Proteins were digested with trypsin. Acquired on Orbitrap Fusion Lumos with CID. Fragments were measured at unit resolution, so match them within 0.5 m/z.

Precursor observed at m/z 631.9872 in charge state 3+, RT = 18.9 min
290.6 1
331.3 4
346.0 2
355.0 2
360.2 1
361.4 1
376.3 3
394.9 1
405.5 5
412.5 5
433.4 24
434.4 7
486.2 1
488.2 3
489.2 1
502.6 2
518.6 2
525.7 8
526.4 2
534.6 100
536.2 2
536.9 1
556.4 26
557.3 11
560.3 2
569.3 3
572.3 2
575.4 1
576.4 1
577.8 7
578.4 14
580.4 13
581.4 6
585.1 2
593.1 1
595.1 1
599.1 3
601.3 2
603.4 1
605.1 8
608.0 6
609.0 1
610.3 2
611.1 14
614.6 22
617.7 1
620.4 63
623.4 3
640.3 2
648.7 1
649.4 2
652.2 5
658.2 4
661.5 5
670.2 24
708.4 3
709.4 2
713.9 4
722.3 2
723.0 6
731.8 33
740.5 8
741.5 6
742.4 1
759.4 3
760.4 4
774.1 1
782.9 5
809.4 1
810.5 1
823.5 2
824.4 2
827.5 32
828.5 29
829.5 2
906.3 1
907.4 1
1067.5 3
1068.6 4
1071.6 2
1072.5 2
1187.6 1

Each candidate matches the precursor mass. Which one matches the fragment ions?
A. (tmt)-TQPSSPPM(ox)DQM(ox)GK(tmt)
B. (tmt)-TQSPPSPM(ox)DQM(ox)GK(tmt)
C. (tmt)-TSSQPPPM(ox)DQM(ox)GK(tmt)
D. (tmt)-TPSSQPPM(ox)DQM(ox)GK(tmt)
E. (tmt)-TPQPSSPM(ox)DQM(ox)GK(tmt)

E. Compare the matched b and y ions: 16 for A, 16 for B, 14 for C, 14 for D and 18 for E.

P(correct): 99%
Marked peaks: 534.6 y7++ | 731.8 b11++ | 827.5 b6+ | 556.4 b3+ | 433.4 y2+ | 670.2 y10++ | 580.4 y3+ | 557.3 b3+ 13C | 740.5 b5+ | 577.8 y8++ | 434.4 y2+ 13C | 581.4 y3+ 13C | 331.3 b1+ | 376.3 y1+ | 708.4 y4+ | 1067.5 y7+ | 823.5 y5+ | 1071.6 b8+